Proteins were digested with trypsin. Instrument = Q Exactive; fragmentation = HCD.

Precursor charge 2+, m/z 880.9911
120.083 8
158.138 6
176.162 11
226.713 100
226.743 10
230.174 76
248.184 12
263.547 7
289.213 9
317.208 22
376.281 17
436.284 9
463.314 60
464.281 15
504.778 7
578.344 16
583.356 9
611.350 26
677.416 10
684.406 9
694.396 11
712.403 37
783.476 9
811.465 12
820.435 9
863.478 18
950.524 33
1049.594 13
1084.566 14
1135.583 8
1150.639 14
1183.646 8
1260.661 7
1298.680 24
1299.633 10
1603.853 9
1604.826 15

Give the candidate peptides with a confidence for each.
(+229.16)-SFFTVSGEVDSK(+229.16)
Reliability: 99%
Alternatives: none

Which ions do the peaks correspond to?
- y1, 376.281
- y2, 463.314
- y3, 578.344
- y4, 677.416
- y6, 863.478
- y7, 950.524
- y8, 1049.594
- y9, 1150.639
- b1, 317.208
- b2, 464.281
- b3, 611.350
- b4, 712.403
- b5, 811.465
- b8, 1084.566
- b9, 1183.646
- b10, 1298.680
- b4-H2O, 694.396
- a1, 289.213
- a2, 436.284
- a3, 583.356
- a4, 684.406
- a5, 783.476
- F immonium, 120.083
- tag ion, 230.174

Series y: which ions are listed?
y1, y2, y3, y4, y6, y7, y8 and y9.